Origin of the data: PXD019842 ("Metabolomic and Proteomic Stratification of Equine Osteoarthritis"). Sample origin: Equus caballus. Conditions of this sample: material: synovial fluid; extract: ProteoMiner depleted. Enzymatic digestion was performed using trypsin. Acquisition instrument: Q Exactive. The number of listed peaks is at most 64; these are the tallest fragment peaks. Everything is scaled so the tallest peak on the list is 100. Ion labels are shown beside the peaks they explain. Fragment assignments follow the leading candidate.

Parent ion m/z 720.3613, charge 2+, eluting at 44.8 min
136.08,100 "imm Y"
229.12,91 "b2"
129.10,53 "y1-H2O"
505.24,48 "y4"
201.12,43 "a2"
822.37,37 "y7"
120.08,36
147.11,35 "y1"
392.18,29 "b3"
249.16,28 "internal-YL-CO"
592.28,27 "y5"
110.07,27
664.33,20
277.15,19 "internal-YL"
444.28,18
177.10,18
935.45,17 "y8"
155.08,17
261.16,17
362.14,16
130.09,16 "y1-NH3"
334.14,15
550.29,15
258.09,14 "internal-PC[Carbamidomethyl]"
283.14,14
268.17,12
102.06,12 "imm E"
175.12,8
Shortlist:
#1 VEYLITESPC[Carbamidomethyl]TK | 99%
PTMs: carbamidomethylation on C10 | Elemental formula: C63H102N14O22S | Theoretical neutral mass: 1438.7014 Da | Bond coverage: 7 of 11 | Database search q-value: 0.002 | Stretches of unproven order: V1-E2, T6-E7, P9-T11